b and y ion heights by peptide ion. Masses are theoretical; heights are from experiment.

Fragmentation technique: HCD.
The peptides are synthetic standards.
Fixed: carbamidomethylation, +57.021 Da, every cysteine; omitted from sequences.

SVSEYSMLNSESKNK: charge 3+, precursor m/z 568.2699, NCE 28
147.113, 2 <y1>
187.108, 21 <b2>
261.156, 3 <y2>
274.140, 2 <b3>
460.246, 1 <y8++>
476.283, 3 <y4>
525.766, 2 <y9++>
569.282, 10 <y10++>
605.325, 1 <y5>
650.814, 25 <y11++>
692.357, 4 <y6>
715.335, 7 <y12++>
758.851, 100 <y13++>
806.400, 8 <y7>
808.385, 1 <y14++>
919.484, 7 <y8>
1050.525, 3 <y9>
1137.557, 5 <y10>
1300.620, 2 <y11>

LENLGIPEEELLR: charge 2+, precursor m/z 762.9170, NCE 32
175.119, 5 <y1>
243.134, 13 <b2>
357.177, 21 <b3>
401.287, 3 <y3>
443.237, 2 <y7++>
470.261, 2 <b4>
527.282, 7 <b5>
528.290, 1 <y9++>
530.330, 3 <y4>
640.366, 2 <b6>
659.372, 4 <y5>
788.415, 1 <y6>
885.468, 100 <y7>
998.552, 6 <y8>
1055.573, 29 <y9>
1168.657, 5 <y10>
1282.700, 4 <y11>

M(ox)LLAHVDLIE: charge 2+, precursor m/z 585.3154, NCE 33
148.060, 52 <y1>
261.145, 15 <y2>
374.211, 11 <b3>
398.705, 48 <b7++>
445.248, 3 <b4>
455.247, 7 <b8++>
582.307, 13 <b5>
681.375, 15 <b6>
725.383, 2 <y6>
796.402, 72 <b7>
909.486, 100 <b8>
1022.570, 12 <b9>

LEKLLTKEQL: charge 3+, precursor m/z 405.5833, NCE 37
132.102, 73 <y1>
243.134, 100 <b2>
260.160, 20 <y2>
371.229, 100 <b3>
484.313, 87 <b4>
517.298, 27 <y4>
618.346, 40 <y5>
698.445, 11 <b6>
731.430, 13 <y6>

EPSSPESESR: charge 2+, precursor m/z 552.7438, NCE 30
175.119, 3 <y1>
227.103, 8 <b2>
262.151, 9 <y2>
314.135, 2 <b3>
352.664, 49 <y6++>
391.194, 5 <y3>
396.180, 7 <y7++>
401.167, 2 <b4>
478.226, 24 <y4>
488.223, 7 <y9++>
607.268, 10 <y5>
704.321, 100 <y6>
791.353, 9 <y7>
878.385, 19 <y8>

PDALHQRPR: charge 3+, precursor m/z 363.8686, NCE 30
175.119, 21 <y1>
213.087, 4 <b2>
272.172, 10 <y2>
347.199, 25 <y5++>
403.741, 12 <y6++>
439.259, 77 <y7++>
496.773, 100 <y8++>
556.331, 8 <y4>
693.390, 4 <y5>

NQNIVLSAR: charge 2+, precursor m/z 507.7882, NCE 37
175.119, 31 <y1>
243.109, 48 <b2>
246.156, 8 <y2>
333.188, 34 <y3>
357.152, 22 <b3>
446.272, 74 <y4>
470.236, 4 <b4>
545.341, 100 <y5>
658.425, 41 <y6>
772.468, 76 <y7>
900.526, 1 <y8>